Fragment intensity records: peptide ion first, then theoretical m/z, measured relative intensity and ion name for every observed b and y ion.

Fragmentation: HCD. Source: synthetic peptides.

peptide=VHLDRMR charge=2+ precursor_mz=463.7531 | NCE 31
<peaks>
175.119 63.0 = y1
237.135 66.0 = b2
306.159 12.0 = y2
350.219 13.0 = b3
414.219 100.0 = y6^2
462.261 30.0 = y3
465.246 16.0 = b4
577.287 12.0 = y4
621.347 14.0 = b5
690.372 24.0 = y5
</peaks>

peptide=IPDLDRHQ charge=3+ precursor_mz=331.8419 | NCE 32
<peaks>
147.076 24.0 = y1
284.135 28.0 = y2
326.171 4.0 = b3
334.677 7.0 = y5^2
392.191 7.0 = y6^2
440.236 34.0 = y3
440.717 10.0 = y7^2
555.263 34.0 = y4
668.347 70.0 = y5
783.374 100.0 = y6
</peaks>

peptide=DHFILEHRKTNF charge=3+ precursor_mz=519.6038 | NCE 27
<peaks>
166.086 14.7 = y1
253.093 63.2 = b2
280.129 1.5 = y2
400.162 13.2 = b3
401.720 33.8 = y6^2
466.241 2.9 = y7^2
513.246 5.9 = b4
522.783 8.8 = y8^2
579.325 30.9 = y9^2
588.817 2.9 = b9^2
626.330 4.4 = b5
639.341 1.5 = b10^2
652.859 100.0 = y10^2
665.373 2.9 = y5
696.363 7.4 = b11^2
755.372 7.4 = b6
802.432 4.4 = y6
931.474 1.5 = y7
1044.558 2.9 = y8
</peaks>

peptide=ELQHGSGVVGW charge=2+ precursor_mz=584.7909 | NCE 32
<peaks>
205.097 61.0 = y1
262.119 100.0 = y2
361.187 8.0 = y3
371.193 2.0 = b3
508.251 10.0 = b4
565.273 7.0 = b5
652.305 7.0 = b6
709.326 29.0 = b7
808.395 70.0 = b8
907.463 37.0 = b9
964.485 20.0 = b10
</peaks>

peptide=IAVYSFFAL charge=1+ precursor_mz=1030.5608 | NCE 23
<peaks>
284.197 12.0 = b3
534.292 13.0 = b5
584.308 25.0 = y5
681.361 51.0 = b6
747.371 25.0 = y6
828.429 78.0 = b7
846.440 13.0 = y7
899.466 100.0 = b8
</peaks>